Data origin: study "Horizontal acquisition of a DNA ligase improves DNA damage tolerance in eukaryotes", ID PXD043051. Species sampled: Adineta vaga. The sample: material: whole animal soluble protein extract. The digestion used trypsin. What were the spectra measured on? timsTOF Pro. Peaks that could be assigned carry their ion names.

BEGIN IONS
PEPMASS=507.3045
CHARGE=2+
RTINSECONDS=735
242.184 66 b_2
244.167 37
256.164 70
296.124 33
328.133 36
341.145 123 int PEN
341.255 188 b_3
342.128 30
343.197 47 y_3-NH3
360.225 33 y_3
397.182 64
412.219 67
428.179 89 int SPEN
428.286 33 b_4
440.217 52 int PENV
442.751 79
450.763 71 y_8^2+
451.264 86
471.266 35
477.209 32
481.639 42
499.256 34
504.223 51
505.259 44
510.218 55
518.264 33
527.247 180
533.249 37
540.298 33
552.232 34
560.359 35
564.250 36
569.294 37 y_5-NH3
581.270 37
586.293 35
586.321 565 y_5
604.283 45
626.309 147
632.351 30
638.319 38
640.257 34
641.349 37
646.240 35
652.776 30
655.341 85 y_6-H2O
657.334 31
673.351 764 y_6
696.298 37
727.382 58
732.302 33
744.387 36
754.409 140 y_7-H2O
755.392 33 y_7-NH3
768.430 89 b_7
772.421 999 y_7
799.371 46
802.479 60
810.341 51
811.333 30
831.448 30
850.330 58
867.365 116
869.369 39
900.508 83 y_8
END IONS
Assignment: LKVSPENVK (prob. 99%)
PTMs: none; Formula: C45H80N12O14; Monoisotopic mass: 1012.5917 Da; Error: +2.7 ppm; Explained intensity: 61%; Bonds covered: 6 of 8; Precursor neutral mass: 1012.594 Da; Residues whose order the peaks leave open: P5-E6, V8-K9